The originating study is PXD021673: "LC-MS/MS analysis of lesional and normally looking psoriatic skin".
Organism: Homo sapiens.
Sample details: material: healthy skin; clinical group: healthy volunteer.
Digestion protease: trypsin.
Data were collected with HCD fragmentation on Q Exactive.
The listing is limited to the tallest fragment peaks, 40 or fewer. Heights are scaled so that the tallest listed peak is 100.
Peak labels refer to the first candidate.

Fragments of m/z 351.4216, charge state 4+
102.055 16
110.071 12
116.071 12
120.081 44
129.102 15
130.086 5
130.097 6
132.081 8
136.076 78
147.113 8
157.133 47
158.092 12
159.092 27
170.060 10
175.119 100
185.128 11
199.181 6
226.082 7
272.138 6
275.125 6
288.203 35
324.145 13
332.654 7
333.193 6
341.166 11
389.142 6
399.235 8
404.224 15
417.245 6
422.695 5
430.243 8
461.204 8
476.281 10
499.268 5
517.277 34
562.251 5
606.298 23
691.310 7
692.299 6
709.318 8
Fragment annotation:
* 102.055 = immonium E
* 110.071 = immonium H
* 120.081 = immonium F
* 136.076 = immonium Y
* 158.092 = y1-NH3
* 159.092 = immonium W
* 175.119 = y1
* 275.125 = int. HH
* 288.203 = y2
* 324.145 = b2
* 399.235 = y3-H2O
* 417.245 = y3
* 461.204 = b3
* 562.251 = b4
* 691.310 = b5-H2O
* 709.318 = b5
Peptide: WHHTFYNELR, secure
Error: -0.4 ppm
Intensity explained: 58%
Cleavages seen: 7 of 9
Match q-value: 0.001
Observed mass: 1401.657 Da
Residues whose order the peaks leave open: W1-H2, Y6-N7